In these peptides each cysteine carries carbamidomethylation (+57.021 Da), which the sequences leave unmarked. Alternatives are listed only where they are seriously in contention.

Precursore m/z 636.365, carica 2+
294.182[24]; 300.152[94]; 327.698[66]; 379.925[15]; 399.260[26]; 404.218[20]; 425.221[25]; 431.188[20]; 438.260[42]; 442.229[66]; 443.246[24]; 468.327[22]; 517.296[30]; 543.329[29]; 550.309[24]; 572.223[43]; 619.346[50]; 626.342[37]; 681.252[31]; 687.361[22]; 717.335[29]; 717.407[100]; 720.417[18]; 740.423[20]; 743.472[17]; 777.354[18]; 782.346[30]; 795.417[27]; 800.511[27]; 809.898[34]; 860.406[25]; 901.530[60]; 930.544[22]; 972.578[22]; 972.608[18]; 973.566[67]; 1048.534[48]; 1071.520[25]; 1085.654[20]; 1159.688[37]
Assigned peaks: 300.152: b3 | 404.218: y4 | 442.229: b5 | 443.246: internal-VTLE | 517.296: y5 | 543.329: y11++ | 717.407: y7 | 901.530: y9 | 972.578: y10 | 1085.654: y11
Rank 1: ADLAALVTLEAGK
Match confidence: confident
Elemental formula: C56H98N14O19 | Calculated monoisotopic mass: 1270.7133 Da | Bond coverage: 7 of 12 | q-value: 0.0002 | Neutral mass: 1270.715 Da | Order not shown by the fragments: A1-D2, V7-T8, E10-K13

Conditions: The sample material stems from Caulobacter vibrioides NA1000. Conditions of this sample: strain: NA1000; medium: PYE. The proteins underwent trypsin digestion. MS used: timsTOF Pro.